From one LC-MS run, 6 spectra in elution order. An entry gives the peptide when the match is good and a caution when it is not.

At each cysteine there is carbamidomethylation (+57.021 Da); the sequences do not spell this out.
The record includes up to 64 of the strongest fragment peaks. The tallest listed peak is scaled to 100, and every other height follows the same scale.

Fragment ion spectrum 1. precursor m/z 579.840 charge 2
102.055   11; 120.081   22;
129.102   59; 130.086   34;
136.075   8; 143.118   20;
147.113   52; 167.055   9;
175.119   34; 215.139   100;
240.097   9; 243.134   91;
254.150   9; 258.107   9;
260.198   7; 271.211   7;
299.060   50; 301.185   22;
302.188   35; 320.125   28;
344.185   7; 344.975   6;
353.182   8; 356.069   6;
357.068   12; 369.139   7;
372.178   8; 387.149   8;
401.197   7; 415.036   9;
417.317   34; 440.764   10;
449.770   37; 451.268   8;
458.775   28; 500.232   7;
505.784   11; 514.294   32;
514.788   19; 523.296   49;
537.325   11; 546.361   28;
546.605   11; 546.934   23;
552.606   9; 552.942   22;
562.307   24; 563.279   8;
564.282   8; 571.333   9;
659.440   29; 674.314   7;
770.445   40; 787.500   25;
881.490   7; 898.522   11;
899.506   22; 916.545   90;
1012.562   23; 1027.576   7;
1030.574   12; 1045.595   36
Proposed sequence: IEEQLEKK[Methyl]K - moderate; else IEEQLEK[Methyl]KK - very weak
Localization is not certain.
Peaks accounted for for the first candidate: immonium E = 102.055; y1-H2O+ = 129.102; y1-NH3+ = 130.086; y1+ = 147.113; a2+ = 215.139; int EQ-H2O = 240.097; b2+ = 243.134; int EQ = 258.107; y2-H2O+ = 271.211; a3+ = 344.185; int EEQ-H2O = 369.139; b3+ = 372.178; int EEQ = 387.149; y3+ = 417.317; y7-H2O++ = 449.770; y7++ = 458.775; b4+ = 500.232; y8-H2O++ = 514.294; y8-NH3++ = 514.788; y8++ = 523.296; y4+ = 546.361; precursor-NH3++ = 571.333; y5+ = 659.440; y6+ = 787.500; y7-H2O+ = 898.522; y7-NH3+ = 899.506; y7+ = 916.545; b8+ = 1012.562; y8-H2O+ = 1027.576; y8+ = 1045.595

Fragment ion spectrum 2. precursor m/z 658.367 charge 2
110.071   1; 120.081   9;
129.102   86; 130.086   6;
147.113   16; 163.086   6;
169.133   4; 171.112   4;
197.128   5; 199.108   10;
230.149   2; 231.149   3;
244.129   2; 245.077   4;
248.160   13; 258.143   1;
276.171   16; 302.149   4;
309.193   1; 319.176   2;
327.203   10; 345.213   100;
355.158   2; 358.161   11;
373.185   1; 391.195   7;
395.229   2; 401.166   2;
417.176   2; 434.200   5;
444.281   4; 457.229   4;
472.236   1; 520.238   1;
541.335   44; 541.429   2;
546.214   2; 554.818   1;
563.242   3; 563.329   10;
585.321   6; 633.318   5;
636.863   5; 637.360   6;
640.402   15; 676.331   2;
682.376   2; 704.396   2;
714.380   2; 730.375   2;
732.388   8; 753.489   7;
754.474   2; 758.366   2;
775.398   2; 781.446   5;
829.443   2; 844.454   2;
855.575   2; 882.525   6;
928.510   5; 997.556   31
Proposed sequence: [Carbamyl]-FKDEIVPVPTK - strong
Mods: carbamylation on the N-terminus
Peaks accounted for: immonium F = 120.081; y1-H2O+ = 129.102; y1-NH3+ = 130.086; y1+ = 147.113; a1+ = 163.086; int VP-CO = 169.133; int PT-CO = 171.112; int VP = 197.128; int PT = 199.108; y2-H2O+ = 230.149; int KD = 244.129; int DE = 245.077; y2+ = 248.160; b2-NH3+ = 302.149; b2+ = 319.176; y3-H2O+ = 327.203; y3+ = 345.213; int DEI = 358.161; int PVPT = 395.229; b3-NH3+ = 417.176; b3+ = 434.200; y4+ = 444.281; int DEIV = 457.229; y5+ = 541.335; b4-NH3+ = 546.214; y10-NH3++ = 554.818; b4+ = 563.242; y10++ = 563.329; y6+ = 640.402; b5+ = 676.331; y7+ = 753.489; b6-NH3+ = 758.366; b6+ = 775.398; y8+ = 882.525; y9+ = 997.556

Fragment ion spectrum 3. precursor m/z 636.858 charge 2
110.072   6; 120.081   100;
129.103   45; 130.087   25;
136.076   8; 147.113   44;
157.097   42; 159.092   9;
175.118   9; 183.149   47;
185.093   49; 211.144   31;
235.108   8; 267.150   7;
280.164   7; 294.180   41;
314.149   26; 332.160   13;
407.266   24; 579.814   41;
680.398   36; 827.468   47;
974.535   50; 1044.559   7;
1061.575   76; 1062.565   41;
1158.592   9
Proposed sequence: LPSFFSSVLFK with an M+1 precursor - very strong
Mods: none
Peaks accounted for: immonium F = 120.081; y1-H2O+ = 129.103; y1-NH3+ = 130.087; y1+ = 147.113; int PS-CO = 157.097; a2+ = 183.149; int PS = 185.093; b2+ = 211.144; int SF = 235.108; b3-H2O+ = 280.164; y2+ = 294.180; int PSF-H2O = 314.149; int PSF = 332.160; y3+ = 407.266; y10++ = 579.814; y6+ = 680.398; y7+ = 827.468; y8+ = 974.535; y9+ = 1061.575

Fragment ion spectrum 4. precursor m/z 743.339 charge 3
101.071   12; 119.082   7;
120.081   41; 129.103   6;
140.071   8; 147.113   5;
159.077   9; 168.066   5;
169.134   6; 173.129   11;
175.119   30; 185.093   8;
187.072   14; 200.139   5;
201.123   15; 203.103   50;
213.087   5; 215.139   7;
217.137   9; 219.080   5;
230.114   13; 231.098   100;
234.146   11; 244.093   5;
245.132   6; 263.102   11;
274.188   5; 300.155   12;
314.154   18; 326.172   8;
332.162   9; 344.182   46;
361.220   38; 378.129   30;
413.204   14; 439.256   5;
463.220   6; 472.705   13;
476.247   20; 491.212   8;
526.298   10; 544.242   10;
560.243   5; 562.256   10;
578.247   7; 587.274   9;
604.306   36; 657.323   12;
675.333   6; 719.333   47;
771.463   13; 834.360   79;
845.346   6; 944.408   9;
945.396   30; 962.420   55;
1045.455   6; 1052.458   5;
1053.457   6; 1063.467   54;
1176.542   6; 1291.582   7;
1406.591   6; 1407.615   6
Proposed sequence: no peptide assigned

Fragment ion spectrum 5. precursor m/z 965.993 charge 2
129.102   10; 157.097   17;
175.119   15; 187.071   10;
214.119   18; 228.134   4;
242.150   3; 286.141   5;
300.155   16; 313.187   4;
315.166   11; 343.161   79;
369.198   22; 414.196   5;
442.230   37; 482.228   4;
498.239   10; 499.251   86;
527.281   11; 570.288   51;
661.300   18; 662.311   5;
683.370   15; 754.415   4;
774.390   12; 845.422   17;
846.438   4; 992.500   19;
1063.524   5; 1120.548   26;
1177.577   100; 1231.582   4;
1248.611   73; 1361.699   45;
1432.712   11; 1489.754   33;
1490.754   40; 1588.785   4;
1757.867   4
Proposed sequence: [Carbamyl]-LGEVGALAGGAFALYEGHR - strong
Mods: carbamylation on the N-terminus
Peaks accounted for: a1+ = 129.102; b1+ = 157.097; y1+ = 175.119; int GE = 187.071; b2+ = 214.119; int VGA = 228.134; int GAL = 242.150; int GEV = 286.141; int GALA = 313.187; a3+ = 315.166; b3+ = 343.161; y3+ = 369.198; b4+ = 442.230; y4+ = 498.239; b5+ = 499.251; b6+ = 570.288; y5+ = 661.300; b7+ = 683.370; b8+ = 754.415; y6+ = 774.390; y7+ = 845.422; y8+ = 992.500; y9+ = 1063.524; y10+ = 1120.548; y11+ = 1177.577; y12-NH3+ = 1231.582; y12+ = 1248.611; y13+ = 1361.699; y15+ = 1489.754; y15+ M+1 = 1490.754; y18-NH3+ = 1757.867

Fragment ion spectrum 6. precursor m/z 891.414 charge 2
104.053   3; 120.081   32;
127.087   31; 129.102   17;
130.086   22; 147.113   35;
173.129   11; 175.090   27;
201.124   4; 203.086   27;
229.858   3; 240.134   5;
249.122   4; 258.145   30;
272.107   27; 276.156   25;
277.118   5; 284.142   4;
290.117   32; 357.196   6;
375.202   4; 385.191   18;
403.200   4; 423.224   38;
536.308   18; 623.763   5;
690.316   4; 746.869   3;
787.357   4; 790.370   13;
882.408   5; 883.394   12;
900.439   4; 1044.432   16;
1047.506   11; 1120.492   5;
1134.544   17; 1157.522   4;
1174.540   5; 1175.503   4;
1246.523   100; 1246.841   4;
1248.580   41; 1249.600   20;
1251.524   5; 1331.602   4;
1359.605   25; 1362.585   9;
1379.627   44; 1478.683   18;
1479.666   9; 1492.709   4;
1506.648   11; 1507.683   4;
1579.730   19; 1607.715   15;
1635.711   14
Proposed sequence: AMSIMNSFINDIFEK plus a sodium ion in place of a proton (+21.982 Da), site not determined - strong
Peaks accounted for: immonium M = 104.053; immonium F = 120.081; y1-H2O+ = 129.102; y1-NH3+ = 130.086; y1+ = 147.113; int SI-CO = 173.129; a2+ = 175.090; int SI = 201.124; b2+ = 203.086; int FE-CO = 249.122; y2-H2O+ = 258.145; b3-H2O+ = 272.107; y2+ = 276.156; int FE = 277.118; b3+ = 290.117; int FIN = 375.202; b4-H2O+ = 385.191; b4+ = 403.200; y3+ = 423.224; y4+ = 536.308; y11++ = 690.316; y12++ = 746.869; y6+ = 787.357; y13++ = 790.370; precursor-H2O++ = 882.408; y7+ = 900.439; y8+ = 1047.506; y9+ = 1134.544; b11+ = 1246.523; y10+ = 1248.580; a12+ = 1331.602; b12+ = 1359.605; y11-NH3+ = 1362.585; y11+ = 1379.627; y12+ = 1492.709; y13+ = 1579.730; a14+ = 1607.715; b14+ = 1635.711

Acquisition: enzyme=trypsin. Instrument for these spectra: Q Exactive.